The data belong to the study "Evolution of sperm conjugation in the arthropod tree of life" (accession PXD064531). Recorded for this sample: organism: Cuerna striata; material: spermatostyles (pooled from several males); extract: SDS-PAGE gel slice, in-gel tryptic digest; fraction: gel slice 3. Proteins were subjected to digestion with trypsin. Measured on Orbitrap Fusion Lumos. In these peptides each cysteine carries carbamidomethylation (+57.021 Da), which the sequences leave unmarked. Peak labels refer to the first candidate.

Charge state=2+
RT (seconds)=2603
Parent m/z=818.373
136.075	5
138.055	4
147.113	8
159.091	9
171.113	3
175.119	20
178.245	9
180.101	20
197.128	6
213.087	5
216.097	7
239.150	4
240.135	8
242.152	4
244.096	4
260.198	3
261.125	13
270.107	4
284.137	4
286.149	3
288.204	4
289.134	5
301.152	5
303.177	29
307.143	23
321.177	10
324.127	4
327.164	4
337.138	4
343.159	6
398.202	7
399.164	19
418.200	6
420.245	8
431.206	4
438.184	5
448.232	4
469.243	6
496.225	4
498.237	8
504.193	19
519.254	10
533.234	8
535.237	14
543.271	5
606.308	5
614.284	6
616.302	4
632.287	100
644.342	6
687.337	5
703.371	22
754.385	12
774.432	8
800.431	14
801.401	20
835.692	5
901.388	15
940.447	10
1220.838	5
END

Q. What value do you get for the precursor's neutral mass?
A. The value is 1634.731 Da, the product of (m/z − 1.00728) and 2.

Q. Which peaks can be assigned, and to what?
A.
y(1) +K: 147.113
y(2) +C: 307.143
y(3) +M: 438.184
y(4) +P: 535.237
y(5) +P: 632.287
y(8) +PGD: 901.388
b(2) +LM(+15.99): 261.125
y(2)-H2O: 289.134
y(11)-NH3++: 614.284
b(2)-CH4SO: 197.128
b(9)-CH4SO: 940.447
PGD internal: 270.107
KPGD internal: 398.202

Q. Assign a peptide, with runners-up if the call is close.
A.
1) LM(+15.99)MSQKPGDPPMCK (95%)

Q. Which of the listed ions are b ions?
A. b2.

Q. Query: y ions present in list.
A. y1, y2, y3, y4, y5 and y8.

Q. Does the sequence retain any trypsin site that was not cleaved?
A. Zero.

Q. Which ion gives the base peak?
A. Ion y(5) is the peak at m/z 632.287: the last 5 residues (PPMCK), charge 1+.